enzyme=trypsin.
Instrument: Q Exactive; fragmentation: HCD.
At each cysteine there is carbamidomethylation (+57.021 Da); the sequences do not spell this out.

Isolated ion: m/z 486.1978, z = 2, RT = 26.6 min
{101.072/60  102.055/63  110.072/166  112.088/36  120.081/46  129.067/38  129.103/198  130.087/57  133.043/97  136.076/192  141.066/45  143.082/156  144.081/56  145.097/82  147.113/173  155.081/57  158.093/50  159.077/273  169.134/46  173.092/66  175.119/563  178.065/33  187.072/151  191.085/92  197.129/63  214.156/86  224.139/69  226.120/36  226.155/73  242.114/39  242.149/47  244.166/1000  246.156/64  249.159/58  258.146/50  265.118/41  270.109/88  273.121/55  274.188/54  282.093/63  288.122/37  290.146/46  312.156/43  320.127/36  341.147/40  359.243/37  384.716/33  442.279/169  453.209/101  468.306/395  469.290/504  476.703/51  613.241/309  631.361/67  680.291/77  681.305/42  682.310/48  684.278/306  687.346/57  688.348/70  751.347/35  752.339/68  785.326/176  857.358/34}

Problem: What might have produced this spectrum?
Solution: DATACYDR - 0.99

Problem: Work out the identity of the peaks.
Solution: 112.088 [imm. R-NH3], 133.043 [imm. C(cam)], 136.076 [imm. Y], 158.093 [y(1)-NH3+], 159.077 [a(2)+], 175.119 [y(1)+], 187.072 [b(2)+], 270.109 [b(3)-H2O+], 273.121 [y(2)-NH3+], 288.122 [b(3)+], 290.146 [y(2)+], 341.147 [b(4)-H2O+], 453.209 [y(3)+], 613.241 [y(4)+], 684.278 [y(5)+], 785.326 [y(6)+]

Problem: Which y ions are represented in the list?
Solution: y1, y2, y3, y4, y5 and y6.